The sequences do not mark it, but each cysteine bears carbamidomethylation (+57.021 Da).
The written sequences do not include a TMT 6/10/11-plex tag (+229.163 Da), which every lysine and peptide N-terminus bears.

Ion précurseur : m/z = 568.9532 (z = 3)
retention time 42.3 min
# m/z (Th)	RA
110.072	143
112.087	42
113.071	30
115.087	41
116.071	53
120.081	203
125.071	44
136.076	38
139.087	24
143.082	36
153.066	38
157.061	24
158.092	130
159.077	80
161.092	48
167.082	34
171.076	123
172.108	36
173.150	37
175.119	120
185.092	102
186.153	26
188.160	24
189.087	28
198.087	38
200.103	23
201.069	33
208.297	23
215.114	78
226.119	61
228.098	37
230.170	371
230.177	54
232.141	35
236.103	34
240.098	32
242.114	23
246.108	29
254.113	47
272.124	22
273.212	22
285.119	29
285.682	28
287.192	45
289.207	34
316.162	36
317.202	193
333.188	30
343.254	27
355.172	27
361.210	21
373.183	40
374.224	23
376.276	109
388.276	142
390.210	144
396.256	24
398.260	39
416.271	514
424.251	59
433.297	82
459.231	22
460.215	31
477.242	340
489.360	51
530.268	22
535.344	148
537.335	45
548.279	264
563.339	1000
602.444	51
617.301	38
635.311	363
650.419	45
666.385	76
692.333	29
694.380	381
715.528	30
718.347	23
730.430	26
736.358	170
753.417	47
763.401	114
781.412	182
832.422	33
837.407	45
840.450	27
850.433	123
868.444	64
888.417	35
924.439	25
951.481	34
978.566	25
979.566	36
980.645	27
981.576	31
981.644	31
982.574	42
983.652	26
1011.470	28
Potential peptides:
1. SVFMSSTTSASGTGR: confident, 99%
Theoretical neutral mass: 1703.8351 Da
Error: +1.5 ppm
Bonds covered: 14 of 14
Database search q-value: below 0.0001
Source protein: E3 UFM1-protein ligase 1 (UFL1, O94874)
Precursor neutral mass: 1703.838 Da
Peaks accounted for:
ion	m/z
imm R-NH3	112.087
imm F	120.081
y1-NH3+	158.092
int. SA	159.077
int. ST-CO	161.092
int. ST-H2O	171.076
y1+	175.119
int. ST	189.087
y2-NH3+	215.114
int. SAS-H2O	228.098
cleaved tag	230.170
y2+	232.141
int. SAS	246.108
a1+	289.207
y3-NH3+	316.162
b1+	317.202
y3+	333.188
y4-NH3+	373.183
a2+	388.276
y4+	390.210
b2-H2O+	398.260
b2+	416.271
y5-H2O+	459.231
y5-NH3+	460.215
y5+	477.242
y6-H2O+	530.268
a3+	535.344
y6+	548.279
b3+	563.339
y7-H2O+	617.301
y7+	635.311
a4+	666.385
b4+	694.380
y8-H2O+	718.347
y8+	736.358
a5+	753.417
b5-H2O+	763.401
b5+	781.412
y9+	837.407
a6+	840.450
b6-H2O+	850.433
b6+	868.444
y10+	924.439
b7-H2O+	951.481
y11+	1011.470

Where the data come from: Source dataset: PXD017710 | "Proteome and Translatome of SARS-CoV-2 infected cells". Taxonomy: Homo sapiens. The sample: run type: fraction series; material: cells; fraction: 7. Proteins were subjected to digestion with trypsin. Fragment spectra were generated by HCD and measured on Q Exactive HF.